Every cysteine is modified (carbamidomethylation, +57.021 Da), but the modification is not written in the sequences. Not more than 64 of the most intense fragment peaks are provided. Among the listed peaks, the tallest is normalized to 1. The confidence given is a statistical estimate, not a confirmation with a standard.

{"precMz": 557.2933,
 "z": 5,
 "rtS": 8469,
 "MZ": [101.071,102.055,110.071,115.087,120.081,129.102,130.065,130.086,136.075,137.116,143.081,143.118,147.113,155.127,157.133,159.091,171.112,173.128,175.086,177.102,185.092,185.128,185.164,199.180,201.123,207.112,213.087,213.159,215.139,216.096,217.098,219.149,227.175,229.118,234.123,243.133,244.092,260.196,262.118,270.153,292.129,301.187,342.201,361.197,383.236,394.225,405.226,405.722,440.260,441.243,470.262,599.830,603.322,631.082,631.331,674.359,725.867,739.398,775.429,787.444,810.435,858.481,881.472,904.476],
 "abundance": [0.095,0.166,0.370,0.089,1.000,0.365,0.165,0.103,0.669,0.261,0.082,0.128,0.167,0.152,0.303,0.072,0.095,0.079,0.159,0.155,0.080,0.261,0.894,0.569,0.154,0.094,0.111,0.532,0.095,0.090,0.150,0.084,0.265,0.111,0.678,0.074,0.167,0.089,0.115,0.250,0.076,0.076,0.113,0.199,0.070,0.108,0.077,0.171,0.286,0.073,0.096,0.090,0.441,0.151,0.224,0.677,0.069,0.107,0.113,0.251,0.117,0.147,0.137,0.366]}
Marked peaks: 102.055 (immonium E), 110.071 (immonium H), 120.081 (immonium F), 129.102 (y1-H2O), 130.086 (y1-NH3), 136.075 (immonium Y), 147.113 (y1), 234.123 (a2), 244.092 (int(EGG)), 260.196 (y2), 262.118 (b2), 725.867 (y13^2+)
Putative peptide: NFPDLDRIVYVNEKEGGPN(+0.98)NHLLK
ID confidence: 20%
Also possible: NFPDLDRIVYVNEKEGGPNN(+0.98)HLLK - 15%; NFPDLDRIVYVN(+0.98)EKEGGPNNHLLK - 15%; NFPDLDRIVYVNEKEGGPNNHLLK at M+1 - 5%; anything else - 45%

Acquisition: Source organism: Homo sapiens. Sample conditions: material: prostate tissue (FFPE radical prostatectomy); extract: whole cell protein extract, SAX fractionated; method: Super-SILAC spike-in reference, Q Exactive. The protease here was trypsin. Fragmentation used: HCD.